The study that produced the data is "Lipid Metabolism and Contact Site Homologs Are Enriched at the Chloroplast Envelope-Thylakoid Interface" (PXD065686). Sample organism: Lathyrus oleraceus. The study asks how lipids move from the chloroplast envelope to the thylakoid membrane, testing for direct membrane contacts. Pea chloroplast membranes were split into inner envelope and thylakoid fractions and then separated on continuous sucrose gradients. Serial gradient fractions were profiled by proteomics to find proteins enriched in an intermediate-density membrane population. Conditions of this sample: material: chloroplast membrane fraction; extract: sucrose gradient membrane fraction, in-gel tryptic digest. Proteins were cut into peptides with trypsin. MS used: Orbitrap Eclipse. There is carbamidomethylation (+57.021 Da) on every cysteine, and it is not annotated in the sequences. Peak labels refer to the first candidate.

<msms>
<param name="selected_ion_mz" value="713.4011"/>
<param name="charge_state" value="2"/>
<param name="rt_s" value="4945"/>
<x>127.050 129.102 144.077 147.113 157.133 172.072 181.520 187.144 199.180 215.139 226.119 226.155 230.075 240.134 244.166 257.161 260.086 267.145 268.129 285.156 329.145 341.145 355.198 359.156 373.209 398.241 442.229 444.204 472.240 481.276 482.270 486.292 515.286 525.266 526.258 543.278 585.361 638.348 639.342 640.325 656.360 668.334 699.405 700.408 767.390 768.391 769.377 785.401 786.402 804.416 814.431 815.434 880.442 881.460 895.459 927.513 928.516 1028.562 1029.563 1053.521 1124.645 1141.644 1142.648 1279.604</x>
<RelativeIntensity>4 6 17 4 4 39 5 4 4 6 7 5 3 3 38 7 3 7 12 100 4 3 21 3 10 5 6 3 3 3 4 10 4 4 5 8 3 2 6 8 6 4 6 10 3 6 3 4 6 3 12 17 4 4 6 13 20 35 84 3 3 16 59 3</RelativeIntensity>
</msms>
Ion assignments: 285.16: b3 | 172.07: b2 | 244.17: y2 | 1028.56: y9 | 355.20: y3-H2O | 144.08: a2 | 1141.64: y10 | 927.51: y8 | 268.13: b3-NH3 | 814.43: y7 | 486.29: y4 | 373.21: y3 | 257.16: a3 | 267.15: b3-H2O | 442.23: internal LDNV | 699.41: y6 | 129.10: y1-H2O | 215.14: internal IT | 398.24: b4 | 226.16: y2-H2O | 147.11: y1 | 329.15: internal DNV | 187.14: internal IT-CO | 481.28: b5-H2O | 585.36: y5 | 230.08: internal DN
Ranking:
* NGLITLDNVIEPK | confident
Mods: none
Monoisotopic mass: 1424.7875 Da
Cleavages seen: 11 of 12
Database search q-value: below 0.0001
Source protein: Plastid division protein PDV2 (KIW84_075564, A0A9D4VVP6)
Location: 155-167
Taxon: Pisum sativum
Precursor neutral mass: 1424.788 Da
Order not fixed by the main ion series: N1-G2